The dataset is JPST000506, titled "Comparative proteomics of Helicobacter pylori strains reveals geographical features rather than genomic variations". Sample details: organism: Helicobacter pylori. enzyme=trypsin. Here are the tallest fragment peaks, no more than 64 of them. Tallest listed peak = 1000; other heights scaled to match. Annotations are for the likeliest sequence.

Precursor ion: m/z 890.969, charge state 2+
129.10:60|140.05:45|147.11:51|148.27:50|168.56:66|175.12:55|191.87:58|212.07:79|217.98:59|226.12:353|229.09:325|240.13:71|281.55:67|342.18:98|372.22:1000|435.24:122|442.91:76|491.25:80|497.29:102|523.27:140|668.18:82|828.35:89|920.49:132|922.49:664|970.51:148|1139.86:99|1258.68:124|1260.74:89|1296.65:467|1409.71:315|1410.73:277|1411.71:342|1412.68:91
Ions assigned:
y1	147.11
y3	372.22
y11	1258.68
b5	523.27
b9	920.49
b13	1409.71
y1-18	129.10
b3-17	240.13
ID: AKGEHGLNIFINDPQK
Est. probability: 90%
PTMs: none
Calculated mass: 1779.9268 Da
Backbone bonds with an ion: 4 of 15
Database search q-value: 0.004
Observed mass: 1779.923 Da
Order not fixed by the main ion series: A1-H5, G6-I9, F10-D13, P14-Q15